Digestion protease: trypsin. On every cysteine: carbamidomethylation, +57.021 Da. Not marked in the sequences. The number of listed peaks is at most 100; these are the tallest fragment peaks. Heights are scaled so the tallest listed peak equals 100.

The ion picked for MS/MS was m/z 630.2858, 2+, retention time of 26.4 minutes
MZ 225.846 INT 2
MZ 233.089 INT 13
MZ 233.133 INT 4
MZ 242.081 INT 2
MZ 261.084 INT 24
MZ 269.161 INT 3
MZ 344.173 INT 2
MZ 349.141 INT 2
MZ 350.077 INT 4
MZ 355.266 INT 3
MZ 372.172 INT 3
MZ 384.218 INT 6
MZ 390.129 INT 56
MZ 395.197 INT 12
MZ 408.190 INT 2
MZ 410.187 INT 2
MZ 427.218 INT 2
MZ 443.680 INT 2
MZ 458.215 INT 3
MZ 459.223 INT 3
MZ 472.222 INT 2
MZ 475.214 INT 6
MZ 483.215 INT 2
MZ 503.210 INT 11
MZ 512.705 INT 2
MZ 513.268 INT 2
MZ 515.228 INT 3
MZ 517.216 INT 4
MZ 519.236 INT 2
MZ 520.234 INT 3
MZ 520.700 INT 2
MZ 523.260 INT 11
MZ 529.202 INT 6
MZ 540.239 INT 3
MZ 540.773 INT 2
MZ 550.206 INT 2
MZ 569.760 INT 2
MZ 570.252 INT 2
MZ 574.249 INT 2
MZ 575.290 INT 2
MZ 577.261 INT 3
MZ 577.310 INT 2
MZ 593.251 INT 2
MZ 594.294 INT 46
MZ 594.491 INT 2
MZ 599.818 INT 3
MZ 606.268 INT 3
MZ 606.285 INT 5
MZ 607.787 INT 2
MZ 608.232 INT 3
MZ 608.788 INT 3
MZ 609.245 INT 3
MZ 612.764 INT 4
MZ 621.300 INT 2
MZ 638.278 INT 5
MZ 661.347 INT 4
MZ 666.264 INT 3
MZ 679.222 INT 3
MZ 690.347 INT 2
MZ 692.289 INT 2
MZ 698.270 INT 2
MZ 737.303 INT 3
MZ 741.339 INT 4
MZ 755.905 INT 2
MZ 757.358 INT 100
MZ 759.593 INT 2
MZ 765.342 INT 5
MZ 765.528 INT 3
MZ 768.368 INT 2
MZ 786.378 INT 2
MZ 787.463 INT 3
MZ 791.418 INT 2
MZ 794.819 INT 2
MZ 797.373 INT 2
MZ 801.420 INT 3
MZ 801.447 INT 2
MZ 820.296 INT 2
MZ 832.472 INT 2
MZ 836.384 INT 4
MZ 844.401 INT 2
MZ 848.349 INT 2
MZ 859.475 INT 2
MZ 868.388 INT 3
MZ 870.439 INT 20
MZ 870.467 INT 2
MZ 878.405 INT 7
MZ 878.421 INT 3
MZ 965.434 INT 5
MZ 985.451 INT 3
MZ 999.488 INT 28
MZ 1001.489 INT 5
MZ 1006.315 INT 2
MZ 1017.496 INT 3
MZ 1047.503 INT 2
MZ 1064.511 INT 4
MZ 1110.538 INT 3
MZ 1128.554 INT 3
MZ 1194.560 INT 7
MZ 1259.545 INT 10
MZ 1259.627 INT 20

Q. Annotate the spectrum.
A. 395.197 [y3 +YGR], 523.260 [y4 +Q], 594.294 [y5 +A], 757.358 [y6 +Y], 870.439 [y7 +I], 999.488 [y8 +E], 1128.554 [y9 +E], 261.084 [b2 +ME], 390.129 [b3 +E], 503.210 [b4 +I], 666.264 [b5 +Y], 737.303 [b6 +A], 577.261 [y5-17], 427.218 [y7-17^2], 1110.538 [y9-18], 848.349 [b7-17], 475.214 [a4], 638.278 [a5], 372.172 [int(EEI)]

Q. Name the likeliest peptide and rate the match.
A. MEEIYAQYGR, high

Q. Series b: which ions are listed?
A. b2, b3, b4, b5 and b6.

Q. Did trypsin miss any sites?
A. No site was missed.

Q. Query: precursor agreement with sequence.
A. theoretical_mz=630.2899; error=-6.5 ppm.

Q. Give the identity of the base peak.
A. mz=757.358; ion=y6; description=the last 6 residues (YAQYGR), charge 1+